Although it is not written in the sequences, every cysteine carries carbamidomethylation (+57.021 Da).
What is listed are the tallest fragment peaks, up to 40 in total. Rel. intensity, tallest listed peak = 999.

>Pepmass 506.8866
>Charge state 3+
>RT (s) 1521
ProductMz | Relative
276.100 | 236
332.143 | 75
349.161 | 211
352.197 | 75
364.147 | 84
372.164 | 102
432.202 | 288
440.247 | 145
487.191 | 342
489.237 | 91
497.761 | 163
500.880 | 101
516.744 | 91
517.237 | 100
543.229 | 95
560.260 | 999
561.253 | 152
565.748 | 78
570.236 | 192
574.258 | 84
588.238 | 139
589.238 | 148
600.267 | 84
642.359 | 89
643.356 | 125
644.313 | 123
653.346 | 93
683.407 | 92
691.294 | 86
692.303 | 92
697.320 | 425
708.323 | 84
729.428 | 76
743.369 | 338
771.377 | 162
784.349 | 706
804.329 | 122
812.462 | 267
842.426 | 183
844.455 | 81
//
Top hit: HSFDTFSHQRPC (almost certain)
Modifications: only the fixed ones; Molecular formula: C65H91N21O20S; Calculated monoisotopic mass: 1517.6470 Da; Mass error: -5.9 ppm; Share of listed intensity explained: 60%; Bond coverage: 9 of 11; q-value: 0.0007; Organism: Homo sapiens; Observed mass: 1517.638 Da; Cleavage: one end was not made by the enzyme; Order taken from the database: S2-F3, P11-C12
Peak assignments: 560.260 (y4), 784.349 (y6), 697.320 (y5), 487.191 (b4), 432.202 (y3), 276.100 (y2), 349.161 (y5++), 570.236 (b5-H2O), 588.238 (b5), 804.329 (b7-H2O), 372.164 (b3), 500.880 (p-H2O+++), 543.229 (y4-NH3), 516.744 (y8++), 691.294 (y11++), 574.258 (y9++), 364.147 (internal-FDT)

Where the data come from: Sample organism: Homo sapiens. Sample conditions: strain: FreeStyle 293-F; material: cells; treatment: biotinylated GCGR agonist; dose: 1 µM; time: 10 min. Digest: trypsin.